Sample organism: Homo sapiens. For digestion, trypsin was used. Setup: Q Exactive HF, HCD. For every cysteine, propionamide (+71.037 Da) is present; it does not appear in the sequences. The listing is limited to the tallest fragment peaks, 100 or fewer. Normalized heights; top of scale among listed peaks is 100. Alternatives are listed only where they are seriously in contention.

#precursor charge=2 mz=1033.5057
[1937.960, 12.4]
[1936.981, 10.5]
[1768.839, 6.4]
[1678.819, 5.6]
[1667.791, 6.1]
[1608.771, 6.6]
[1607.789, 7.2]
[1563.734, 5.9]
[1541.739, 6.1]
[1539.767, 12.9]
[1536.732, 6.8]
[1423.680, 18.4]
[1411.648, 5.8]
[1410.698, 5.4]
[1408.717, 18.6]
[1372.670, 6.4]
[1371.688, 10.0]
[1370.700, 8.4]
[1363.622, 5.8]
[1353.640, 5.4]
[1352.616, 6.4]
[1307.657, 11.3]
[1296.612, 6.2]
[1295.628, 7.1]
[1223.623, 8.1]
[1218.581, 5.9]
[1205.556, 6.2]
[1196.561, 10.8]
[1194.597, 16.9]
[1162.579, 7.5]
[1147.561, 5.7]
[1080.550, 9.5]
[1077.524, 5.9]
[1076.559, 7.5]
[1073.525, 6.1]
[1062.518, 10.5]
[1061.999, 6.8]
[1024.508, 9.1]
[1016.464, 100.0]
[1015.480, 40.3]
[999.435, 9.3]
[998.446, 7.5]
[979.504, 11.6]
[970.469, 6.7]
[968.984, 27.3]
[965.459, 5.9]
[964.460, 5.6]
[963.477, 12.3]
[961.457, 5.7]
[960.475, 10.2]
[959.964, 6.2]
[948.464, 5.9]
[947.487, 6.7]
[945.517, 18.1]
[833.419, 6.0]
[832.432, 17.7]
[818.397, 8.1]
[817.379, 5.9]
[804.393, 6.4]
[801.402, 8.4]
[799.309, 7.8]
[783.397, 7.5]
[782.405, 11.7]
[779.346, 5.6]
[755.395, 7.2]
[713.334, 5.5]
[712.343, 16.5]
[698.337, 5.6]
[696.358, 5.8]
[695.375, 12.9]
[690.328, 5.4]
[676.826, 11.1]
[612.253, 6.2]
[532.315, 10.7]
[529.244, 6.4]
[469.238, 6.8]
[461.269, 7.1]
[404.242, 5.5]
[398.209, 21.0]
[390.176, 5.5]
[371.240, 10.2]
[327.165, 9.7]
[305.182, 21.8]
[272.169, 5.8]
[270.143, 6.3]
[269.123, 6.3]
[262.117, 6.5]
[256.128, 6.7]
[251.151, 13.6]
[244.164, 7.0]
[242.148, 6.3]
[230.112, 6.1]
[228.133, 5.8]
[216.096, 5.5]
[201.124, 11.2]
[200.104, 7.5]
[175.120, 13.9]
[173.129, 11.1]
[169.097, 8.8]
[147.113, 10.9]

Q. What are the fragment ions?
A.
  147.113 y1 +K
  305.182 y3 +SA
  461.269 y5 +GV
  532.315 y6 +A
  695.375 y7 +Y
  832.432 y8 +H
  979.504 y9 +F
  1080.550 y10 +T
  1194.597 y11 +N
  1307.657 y12 +L
  1408.717 y13 +T
  1539.767 y14 +M
  1667.791 y15 +Q
  1768.839 y16 +T
  1936.981 y18 +PA
  968.984 y18++
  201.124 y2-NH3
  1062.518 y10-H2O
  696.358 y13-NH3++
  959.964 y18-H2O++
  960.475 y18-NH3++
  1353.640 b12-H2O
  270.143 a3
  1024.508 precursor-H2O++
  228.133 int. AGV
  529.244 int. PATQM

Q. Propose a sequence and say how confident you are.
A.
1. EPATQMTLNTFHYAGVSAK, 0.99

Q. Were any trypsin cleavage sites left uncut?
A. No missed sites.

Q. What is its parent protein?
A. DNA-directed RNA polymerase II subunit RPB1 (POLR2A, P24928), residues 1097 to 1115.